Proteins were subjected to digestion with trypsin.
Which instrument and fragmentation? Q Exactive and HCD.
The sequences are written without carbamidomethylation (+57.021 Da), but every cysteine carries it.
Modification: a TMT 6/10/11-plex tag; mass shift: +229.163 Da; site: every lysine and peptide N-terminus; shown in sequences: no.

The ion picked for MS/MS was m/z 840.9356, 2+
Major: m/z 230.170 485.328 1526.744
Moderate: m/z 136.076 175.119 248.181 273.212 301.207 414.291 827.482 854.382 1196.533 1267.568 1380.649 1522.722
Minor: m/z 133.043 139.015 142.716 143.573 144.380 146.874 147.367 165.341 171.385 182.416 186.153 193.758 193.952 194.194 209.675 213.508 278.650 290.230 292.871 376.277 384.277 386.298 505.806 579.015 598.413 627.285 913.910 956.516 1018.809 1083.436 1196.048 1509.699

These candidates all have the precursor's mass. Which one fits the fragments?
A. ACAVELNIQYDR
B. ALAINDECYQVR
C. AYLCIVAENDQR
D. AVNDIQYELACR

The answer is B, ALAINDECYQVR. Matched ions (b and y): 3 for A, 11 for B, 3 for C and 3 for D.

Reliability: 99%
Annotation:
133.04 immonium C(cam)
136.08 immonium Y
175.12 y1
230.17 cleaved tag
273.21 a1
301.21 b1
386.30 a2
414.29 b2
485.33 b3
598.41 b4
827.48 b6
854.38 y6
956.52 b7
1196.53 y9
1267.57 y10
1380.65 y11